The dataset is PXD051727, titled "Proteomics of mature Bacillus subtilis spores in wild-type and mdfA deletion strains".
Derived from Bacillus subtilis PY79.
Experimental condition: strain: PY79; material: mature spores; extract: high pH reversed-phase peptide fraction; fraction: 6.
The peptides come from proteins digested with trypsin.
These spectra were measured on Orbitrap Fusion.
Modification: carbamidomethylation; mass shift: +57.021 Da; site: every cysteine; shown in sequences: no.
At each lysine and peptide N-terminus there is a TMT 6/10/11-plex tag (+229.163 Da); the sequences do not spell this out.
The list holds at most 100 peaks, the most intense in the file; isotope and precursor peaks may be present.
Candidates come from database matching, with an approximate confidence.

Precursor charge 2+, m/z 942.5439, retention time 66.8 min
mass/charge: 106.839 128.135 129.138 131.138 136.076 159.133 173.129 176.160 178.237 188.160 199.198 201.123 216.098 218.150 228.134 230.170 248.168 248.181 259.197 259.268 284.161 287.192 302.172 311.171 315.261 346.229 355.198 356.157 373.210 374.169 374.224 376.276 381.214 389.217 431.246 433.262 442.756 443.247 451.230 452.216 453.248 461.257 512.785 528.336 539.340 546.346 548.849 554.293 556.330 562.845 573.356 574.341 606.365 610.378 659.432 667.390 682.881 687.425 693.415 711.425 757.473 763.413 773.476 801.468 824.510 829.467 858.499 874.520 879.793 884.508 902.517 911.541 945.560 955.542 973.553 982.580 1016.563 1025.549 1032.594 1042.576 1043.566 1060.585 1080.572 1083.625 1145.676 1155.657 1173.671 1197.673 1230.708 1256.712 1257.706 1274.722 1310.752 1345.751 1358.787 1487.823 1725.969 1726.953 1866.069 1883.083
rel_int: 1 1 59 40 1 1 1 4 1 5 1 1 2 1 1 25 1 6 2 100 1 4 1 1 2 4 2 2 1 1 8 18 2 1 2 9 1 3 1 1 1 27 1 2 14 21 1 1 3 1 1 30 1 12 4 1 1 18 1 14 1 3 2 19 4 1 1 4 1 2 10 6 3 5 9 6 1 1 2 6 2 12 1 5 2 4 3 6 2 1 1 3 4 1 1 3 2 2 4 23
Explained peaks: 376.276: y1; 539.340: y2; 610.378: y3; 711.425: y4; 824.510: y5; 911.541: y6; 982.580: y7; 1083.625: y8; 1197.673: y9; 1310.752: y10; 287.192: b1; 374.224: b2; 461.257: b3; 574.341: b4; 687.425: b5; 801.468: b6; 902.517: b7; 973.553: b8; 1060.585: b9; 1173.671: b10; 1274.722: b11; 1345.751: b12; 693.415: y4-H2O; 443.247: b3-H2O; 556.330: b4-H2O; 884.508: b7-H2O; 955.542: b8-H2O; 1042.576: b9-H2O; 1043.566: b9-NH3; 1155.657: b10-H2O; 1256.712: b11-H2O; 259.197: a1; 346.229: a2; 433.262: a3; 546.346: a4; 659.432: a5; 773.476: a6; 874.520: a7; 945.560: a8; 1032.594: a9; 1145.676: a10; 173.129: int SI-CO; 201.123: int SI; 216.098: int NT; 228.134: int IN; 284.161: int SIT-H2O; 302.172: int SIT; 373.210: int TASI; 374.169: int NTAS; 136.076: imm. Y; 230.170: tag ion; 128.135: reporter; 129.138: reporter; 131.138: reporter; 1257.706: b11-H2O isotope
Interpretation: GSSIINTASITAYK (99%)
Theoretical neutral mass: 1883.0770 Da; Backbone bonds with an ion: 13 of 13; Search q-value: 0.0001; From protein: Uncharacterized oxidoreductase YhxC (yhxC, P40397); Position in protein: 169-182; Order not fixed by the main ion series: none